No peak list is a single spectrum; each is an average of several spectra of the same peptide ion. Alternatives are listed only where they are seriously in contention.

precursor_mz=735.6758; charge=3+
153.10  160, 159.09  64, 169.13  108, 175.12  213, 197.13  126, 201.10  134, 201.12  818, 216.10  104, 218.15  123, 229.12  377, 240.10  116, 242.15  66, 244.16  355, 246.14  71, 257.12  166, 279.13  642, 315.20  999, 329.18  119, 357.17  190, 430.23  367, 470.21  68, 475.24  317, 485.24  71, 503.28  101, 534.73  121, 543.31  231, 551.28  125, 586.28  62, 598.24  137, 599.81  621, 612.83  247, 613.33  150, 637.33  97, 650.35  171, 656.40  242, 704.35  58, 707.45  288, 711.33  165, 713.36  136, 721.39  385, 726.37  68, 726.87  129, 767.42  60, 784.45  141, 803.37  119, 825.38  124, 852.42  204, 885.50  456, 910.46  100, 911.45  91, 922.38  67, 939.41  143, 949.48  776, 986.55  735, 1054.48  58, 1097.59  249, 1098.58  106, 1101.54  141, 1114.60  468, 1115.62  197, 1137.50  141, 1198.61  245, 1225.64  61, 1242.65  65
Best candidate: Q(-17.03)GEGKDLNNESTPMAFENIK - almost certain, 99%
Cleavages seen: 10 of 19
Protein match: Uncharacterized lipoprotein YdcL (ydcL, P64451)
Protein positions: 185-204
Protein's organism: Escherichia coli
Order not shown by the fragments: Q1-D6, S11-T12, E17-K20
Fragment annotation:
mz,ion
357.17,internal ENI
470.21,b9 2+
475.24,y8 2+
503.28,y4
534.73,b10 2+
598.24,b6
650.35,y5
704.35,y6-NH3
711.33,b7
721.39,y6
825.38,b8
852.42,y7
922.38,b9-NH3
939.41,b9
949.48,y8

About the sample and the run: The analysed material came from Escherichia coli. Fragmentation mode: HCD.